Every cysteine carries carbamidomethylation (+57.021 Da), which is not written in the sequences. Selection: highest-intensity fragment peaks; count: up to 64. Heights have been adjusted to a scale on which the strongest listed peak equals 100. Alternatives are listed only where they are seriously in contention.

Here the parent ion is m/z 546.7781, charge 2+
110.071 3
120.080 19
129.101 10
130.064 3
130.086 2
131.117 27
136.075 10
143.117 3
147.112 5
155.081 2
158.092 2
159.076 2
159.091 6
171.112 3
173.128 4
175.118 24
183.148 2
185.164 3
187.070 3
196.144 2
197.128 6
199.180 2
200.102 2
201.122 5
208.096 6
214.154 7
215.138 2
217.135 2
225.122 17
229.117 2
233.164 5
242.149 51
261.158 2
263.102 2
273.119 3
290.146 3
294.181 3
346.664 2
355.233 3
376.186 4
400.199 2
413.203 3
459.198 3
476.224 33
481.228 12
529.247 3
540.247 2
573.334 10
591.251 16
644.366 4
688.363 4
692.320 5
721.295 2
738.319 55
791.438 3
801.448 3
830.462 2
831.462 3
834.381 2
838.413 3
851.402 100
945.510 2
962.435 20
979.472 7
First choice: LQIFDWDR (probable, 85%); alternatively IQLFDWDR (outside chance, 15%)
The I/L forms fit the peaks equally well.
Modifications: none
Molecular formula: C51H73N13O14
Monoisotopic mass: 1091.5400 Da
Precursor error: +1.5 ppm
Share of listed intensity explained: 69%
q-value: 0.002
Precursor neutral mass: 1091.542 Da
Peak annotations for the first candidate: 120.08 (Imm-F); 158.09 (y1-NH3); 159.09 (Imm-W); 175.12 (y1); 214.15 (a2); 225.12 (b2-NH3); 233.16 (int(IF-CO)); 242.15 (b2); 261.16 (int(IF)); 263.10 (int(FD)); 273.12 (y2-NH3); 290.15 (y2); 355.23 (b3); 376.19 (int(IFD)); 459.20 (y3-NH3); 476.22 (y3); 481.23 (y7-H2O 2+); 591.25 (y4); 721.30 (y5-NH3); 738.32 (y5); 834.38 (y6-NH3); 851.40 (y6); 962.44 (y7-NH3)

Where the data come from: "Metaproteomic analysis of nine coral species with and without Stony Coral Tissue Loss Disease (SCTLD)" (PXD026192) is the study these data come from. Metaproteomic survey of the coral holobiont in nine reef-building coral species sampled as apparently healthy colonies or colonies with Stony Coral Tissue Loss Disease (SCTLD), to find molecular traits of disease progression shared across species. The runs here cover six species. The sample: organism: Dichocoenia stokesii; material: coral nubbin (tissue with skeleton). The enzyme used for digestion was trypsin. Spectra from Orbitrap Fusion Lumos.